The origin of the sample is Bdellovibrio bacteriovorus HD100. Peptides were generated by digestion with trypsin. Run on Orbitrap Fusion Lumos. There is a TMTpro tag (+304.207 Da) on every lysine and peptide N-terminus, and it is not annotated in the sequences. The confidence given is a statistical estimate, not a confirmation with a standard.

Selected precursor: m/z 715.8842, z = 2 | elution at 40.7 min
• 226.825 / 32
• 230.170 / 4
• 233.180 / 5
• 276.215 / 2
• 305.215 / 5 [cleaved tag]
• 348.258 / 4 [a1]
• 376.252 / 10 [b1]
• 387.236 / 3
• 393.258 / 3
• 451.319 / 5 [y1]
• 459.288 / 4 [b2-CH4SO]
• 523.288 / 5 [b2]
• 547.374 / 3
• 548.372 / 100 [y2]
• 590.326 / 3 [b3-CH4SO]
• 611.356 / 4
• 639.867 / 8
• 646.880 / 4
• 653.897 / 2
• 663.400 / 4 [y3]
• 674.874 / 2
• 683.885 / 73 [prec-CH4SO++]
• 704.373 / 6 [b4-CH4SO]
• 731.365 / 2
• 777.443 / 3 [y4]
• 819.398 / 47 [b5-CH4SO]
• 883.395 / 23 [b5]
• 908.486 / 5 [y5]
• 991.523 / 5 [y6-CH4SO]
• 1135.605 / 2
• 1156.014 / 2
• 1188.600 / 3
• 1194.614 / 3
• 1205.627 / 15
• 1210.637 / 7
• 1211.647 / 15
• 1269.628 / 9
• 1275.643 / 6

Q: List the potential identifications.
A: AM[Oxidation]MNDPK
ID confidence: firm, 99%

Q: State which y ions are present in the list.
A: y1, y2, y3, y4 and y5.